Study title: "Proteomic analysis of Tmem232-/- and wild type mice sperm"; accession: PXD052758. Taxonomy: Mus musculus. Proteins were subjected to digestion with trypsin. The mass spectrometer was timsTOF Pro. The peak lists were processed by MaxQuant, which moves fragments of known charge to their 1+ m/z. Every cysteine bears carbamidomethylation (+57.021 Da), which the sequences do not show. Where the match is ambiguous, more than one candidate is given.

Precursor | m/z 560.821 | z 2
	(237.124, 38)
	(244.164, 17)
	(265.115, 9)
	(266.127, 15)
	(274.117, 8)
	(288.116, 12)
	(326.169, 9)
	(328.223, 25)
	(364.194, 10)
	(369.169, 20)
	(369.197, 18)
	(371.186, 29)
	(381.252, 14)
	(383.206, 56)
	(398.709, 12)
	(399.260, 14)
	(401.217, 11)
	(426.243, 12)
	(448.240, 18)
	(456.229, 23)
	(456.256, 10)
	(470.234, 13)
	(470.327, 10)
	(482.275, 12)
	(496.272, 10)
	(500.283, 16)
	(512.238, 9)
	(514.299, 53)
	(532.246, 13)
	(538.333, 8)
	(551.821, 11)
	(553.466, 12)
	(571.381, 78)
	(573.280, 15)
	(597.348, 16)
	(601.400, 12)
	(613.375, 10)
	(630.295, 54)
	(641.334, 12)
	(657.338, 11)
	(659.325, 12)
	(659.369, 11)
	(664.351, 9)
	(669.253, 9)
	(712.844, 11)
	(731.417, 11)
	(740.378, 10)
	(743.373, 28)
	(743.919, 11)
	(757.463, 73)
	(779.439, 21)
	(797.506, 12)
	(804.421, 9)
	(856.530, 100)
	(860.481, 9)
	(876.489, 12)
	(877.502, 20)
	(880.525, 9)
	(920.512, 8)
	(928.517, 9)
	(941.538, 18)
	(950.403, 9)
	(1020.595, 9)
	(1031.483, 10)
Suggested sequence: TYVWTIIPK
Chance of being right: 0.99
Other possibilities: nothing close
Modified residues: none
Formula: C56H85N11O13
Calculated mass: 1119.6328 Da
Bonds covered: 5 of 8
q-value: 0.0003
From protein: Alpha-2-macroglobulin-like protein 1 (A2ml1, Q3UU35)
Residues whose order the peaks leave open: T1-Y2, P8-K9
Peak assignments:
	(237.124, 38) a_2
	(244.164, 17) y_2
	(265.115, 9) b_2
	(266.127, 15) ?
	(274.117, 8) ?
	(288.116, 12) ?
	(326.169, 9) ?
	(328.223, 25) int TII
	(364.194, 10) ?
	(369.169, 20) ?
	(369.197, 18) ?
	(371.186, 29) ?
	(381.252, 14) ?
	(383.206, 56) int WTI-H2O
	(398.709, 12) ?
	(399.260, 14) ?
	(401.217, 11) int WTI
	(426.243, 12) ?
	(448.240, 18) ?
	(456.229, 23) ?
	(456.256, 10) ?
	(470.234, 13) ?
	(470.327, 10) y_4
	(482.275, 12) ?
	(496.272, 10) ?
	(500.283, 16) int VWTI
	(512.238, 9) ?
	(514.299, 53) int WTII
	(532.246, 13) b_4-H2O
	(538.333, 8) ?
	(551.821, 11) precursor-H2O^2
	(553.466, 12) ?
	(571.381, 78) y_5
	(573.280, 15) ?
	(597.348, 16) ?
	(601.400, 12) ?
	(613.375, 10) ?
	(630.295, 54) ?
	(641.334, 12) ?
	(657.338, 11) ?
	(659.325, 12) ?
	(659.369, 11) ?
	(664.351, 9) ?
	(669.253, 9) ?
	(712.844, 11) ?
	(731.417, 11) ?
	(740.378, 10) ?
	(743.373, 28) ?
	(743.919, 11) ?
	(757.463, 73) y_6
	(779.439, 21) ?
	(797.506, 12) ?
	(804.421, 9) ?
	(856.530, 100) y_7
	(860.481, 9) ?
	(876.489, 12) ?
	(877.502, 20) ?
	(880.525, 9) ?
	(920.512, 8) ?
	(928.517, 9) ?
	(941.538, 18) ?
	(950.403, 9) ?
	(1020.595, 9) ?
	(1031.483, 10) ?